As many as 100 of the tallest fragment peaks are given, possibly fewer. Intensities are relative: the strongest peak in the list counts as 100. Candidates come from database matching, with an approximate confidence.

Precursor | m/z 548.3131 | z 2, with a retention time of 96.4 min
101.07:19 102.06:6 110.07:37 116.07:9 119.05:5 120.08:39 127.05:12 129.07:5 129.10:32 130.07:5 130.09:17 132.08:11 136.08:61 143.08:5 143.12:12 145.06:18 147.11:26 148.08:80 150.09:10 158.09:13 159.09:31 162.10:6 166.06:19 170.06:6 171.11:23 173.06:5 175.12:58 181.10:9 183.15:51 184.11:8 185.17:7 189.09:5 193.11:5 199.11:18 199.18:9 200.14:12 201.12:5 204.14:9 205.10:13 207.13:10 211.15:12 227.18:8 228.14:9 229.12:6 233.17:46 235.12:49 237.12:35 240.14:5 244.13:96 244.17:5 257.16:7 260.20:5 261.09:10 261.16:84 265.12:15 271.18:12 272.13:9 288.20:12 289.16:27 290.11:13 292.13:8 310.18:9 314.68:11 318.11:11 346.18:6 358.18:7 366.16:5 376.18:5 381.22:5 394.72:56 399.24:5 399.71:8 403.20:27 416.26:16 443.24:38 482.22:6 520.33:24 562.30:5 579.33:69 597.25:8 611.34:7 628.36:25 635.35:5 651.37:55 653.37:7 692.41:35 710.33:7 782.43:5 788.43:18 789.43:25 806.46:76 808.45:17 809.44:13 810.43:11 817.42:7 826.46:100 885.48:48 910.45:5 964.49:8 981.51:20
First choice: PLPHMFVVR
Confidence: 99%
Calculated mass: 1094.6059 Da
Precursor mass error: +5.2 ppm
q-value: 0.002
Source protein: Succinate dehydrogenase [ubiquinone] iron-sulfur subunit, mitochondrial (SDH2, Q59QN7)
Location: 120-128
Organism: Candida albicans
Cleavage: one end was not made by the enzyme
Ion assignments:
| m/z | ion |
|---|---|
| 175.12 | y1 |
| 394.72 | y6++ |
| 651.37 | y5 |
| 183.15 | a2 |
| 885.48 | y7 |
| 120.08 | F immonium |
| 443.24 | y7++ |
| 110.07 | H immonium |
| 520.33 | y4 |
| 788.43 | y6 |
| 158.09 | y1-NH3 |
| 211.15 | b2 |
| 257.16 | y2-NH3 |
| 366.16 | internal-PHM |

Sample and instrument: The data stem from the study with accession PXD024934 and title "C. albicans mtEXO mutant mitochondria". The sample derives from Candida albicans. Protease: trypsin. The measurements used LTQ Orbitrap Elite as the mass spectrometer and HCD for fragmentation.